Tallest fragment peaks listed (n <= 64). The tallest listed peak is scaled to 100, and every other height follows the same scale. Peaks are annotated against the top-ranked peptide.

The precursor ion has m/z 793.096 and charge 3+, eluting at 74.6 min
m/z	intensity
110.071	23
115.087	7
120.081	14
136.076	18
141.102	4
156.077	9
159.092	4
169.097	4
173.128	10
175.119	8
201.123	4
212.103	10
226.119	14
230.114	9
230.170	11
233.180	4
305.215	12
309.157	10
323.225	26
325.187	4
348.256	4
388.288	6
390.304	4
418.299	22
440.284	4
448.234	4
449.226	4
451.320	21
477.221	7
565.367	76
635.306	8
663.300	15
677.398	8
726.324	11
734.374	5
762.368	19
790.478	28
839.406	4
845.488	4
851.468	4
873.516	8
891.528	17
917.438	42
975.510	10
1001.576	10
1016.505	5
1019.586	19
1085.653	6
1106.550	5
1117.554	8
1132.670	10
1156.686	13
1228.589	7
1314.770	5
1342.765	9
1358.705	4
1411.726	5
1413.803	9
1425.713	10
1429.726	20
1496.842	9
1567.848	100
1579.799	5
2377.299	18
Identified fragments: 565.367 -> b2+ | 917.438 -> y8+ | 790.478 -> b4+ | 110.071 -> immonium H | 418.299 -> b1+ | 1019.586 -> b6+ | 891.528 -> b5+ | 663.300 -> PNAGHW internal | 120.081 -> immonium F | 305.215 -> intact tag | 1001.576 -> b6-H2O+ | 1132.670 -> b7+ | 156.077 -> y1+ | 873.516 -> b5-H2O+ | 1117.554 -> y10+ | 635.306 -> y5+ | 1228.589 -> y11-NH3+ | 477.221 -> PNAGH internal | 1016.505 -> y9+ | 390.304 -> a1+ | 1358.705 -> y12+ | 159.092 -> immonium W
Peptide call: [TMTpro]-LFPQTQIQTVPNAGHWVH
Posterior probability: 99%
Molecular formula: C104[13C]7H166N28[15N]2O28 | Explained intensity: 43% | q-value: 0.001 | Specificity: one end was not made by the enzyme | Order not shown by the fragments: P3-Q4, P11-A13, G14-V17

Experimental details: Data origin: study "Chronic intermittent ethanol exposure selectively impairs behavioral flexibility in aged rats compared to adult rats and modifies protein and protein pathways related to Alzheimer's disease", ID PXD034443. Sample from Rattus norvegicus. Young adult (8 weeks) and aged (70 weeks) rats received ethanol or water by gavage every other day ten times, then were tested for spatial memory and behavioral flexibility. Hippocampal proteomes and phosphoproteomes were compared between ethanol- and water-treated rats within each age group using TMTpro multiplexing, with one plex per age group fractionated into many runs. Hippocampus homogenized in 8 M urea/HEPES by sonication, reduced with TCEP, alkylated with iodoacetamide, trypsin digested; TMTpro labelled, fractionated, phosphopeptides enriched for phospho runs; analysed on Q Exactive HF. Experimental condition: material: hippocampus; time: young adult (8 weeks old at start); tmt mix: ethanol gavage and water gavage rats; fraction: 14. Protein cleavage by trypsin. Mass spectrometer used: Q Exactive HF.